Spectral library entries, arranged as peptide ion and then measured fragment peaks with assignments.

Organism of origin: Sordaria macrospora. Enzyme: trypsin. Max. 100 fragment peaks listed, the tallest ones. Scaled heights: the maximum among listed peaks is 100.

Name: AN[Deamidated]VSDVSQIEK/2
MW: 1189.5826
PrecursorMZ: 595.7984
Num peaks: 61
84.081 2 imm(K-17)
86.097 3 imm(L/I)
101.071 1 imm(Q)
126.448 2
126.458 1
129.102 6 y1-18
130.086 3 y1-17
141.066 13
147.113 10 y1
159.076 12 a2
159.113 6 int VS-28
175.119 1
187.071 25 b2
187.108 20 int VS
196.537 5
215.102 6 int N[Deamidated]V
240.134 5
258.145 13 a3
276.154 9 y2
284.124 5 int N[Deamidated]VS-18
286.139 14 b3
301.791 3
301.834 3
302.134 11 int N[Deamidated]VS
315.166 2 int VSQ
327.166 1
328.149 1
329.182 4 int SQI
337.150 1
355.161 4 b4-18
373.170 4 b4
389.172 1
389.239 14 y3
412.181 2
430.192 3 int DVSQ
431.187 8
452.179 1
458.221 2 int SQIE
470.188 2 b5-18
488.197 2 b5
493.762 1 y9-18(2+)
499.212 4
499.289 2 y4-18
500.272 1 y4-17
505.841 1
517.222 6
517.298 4 y4
551.276 1 y10-18(2+)
557.300 2
586.322 1 y5-18
604.328 36 y5
612.295 2
630.308 4
703.398 25 y6
800.384 1
818.423 34 y7
887.441 8 y8-18
905.458 100 y8
906.448 4
1004.521 14 y9
1119.543 2 y10
Conf.: 98%

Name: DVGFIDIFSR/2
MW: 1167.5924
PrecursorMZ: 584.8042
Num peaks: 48
82.388 1
84.081 2
86.097 22 imm(L/I)
86.300 1
90.462 1
90.610 1
90.618 1
93.900 1
120.081 22 imm(F)
126.454 1
126.470 2
126.492 1
127.087 5
129.102 3
130.086 1
132.102 2
142.086 4
169.097 2
175.119 8 y1
177.102 10 int GF-28
187.108 100 a2
190.570 1
205.098 3 int GF
213.087 2
215.103 33 b2
229.119 2 int ID
233.164 2
245.124 2 y2-17
262.151 2 y2
272.125 28 b3
318.182 1 int GFI
376.188 2 int FID
391.196 10 a4
392.192 2 y3-17
398.625 1
409.220 14 y3
419.192 5 b4
447.753 2
522.303 31 y4
619.297 3
627.013 2
637.330 46 y5
720.216 2
729.383 2
750.418 49 y6
897.479 11 y7
954.507 69 y8
1055.542 2
Conf.: 99%